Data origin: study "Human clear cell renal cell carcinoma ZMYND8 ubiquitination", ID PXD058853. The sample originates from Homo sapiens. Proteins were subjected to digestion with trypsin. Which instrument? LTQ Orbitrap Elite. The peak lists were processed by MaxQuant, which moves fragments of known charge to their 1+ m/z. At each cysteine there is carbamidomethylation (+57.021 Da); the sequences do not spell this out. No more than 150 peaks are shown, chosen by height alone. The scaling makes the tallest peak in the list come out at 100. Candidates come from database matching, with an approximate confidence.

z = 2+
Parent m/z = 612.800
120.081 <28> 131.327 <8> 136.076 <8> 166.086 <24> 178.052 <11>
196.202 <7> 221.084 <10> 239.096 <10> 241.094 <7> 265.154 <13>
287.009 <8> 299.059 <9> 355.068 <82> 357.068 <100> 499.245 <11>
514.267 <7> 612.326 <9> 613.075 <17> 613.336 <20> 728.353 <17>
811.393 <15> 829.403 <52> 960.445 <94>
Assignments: 120.081 -> imm. F, 166.086 -> y1+, 265.154 -> y2+, 514.267 -> b4+, 728.353 -> b6+, 811.393 -> b7-H2O+, 829.403 -> b7+, 960.445 -> b8+
Likeliest peptide: REDIVDTMVF
Probability: 0.99
Modifications: none; Formula: C53H85N13O18S; Theoretical neutral mass: 1223.5856 Da; Matched intensity: 44%; Cleavages seen: 5 of 9; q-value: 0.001; Protein: Ataxin-2-like protein (ATXN2L, Q8WWM7); Observed mass: 1223.585 Da; Specificity: one end was not made by the enzyme; Residues whose order the peaks leave open: R1-I4, V5-D6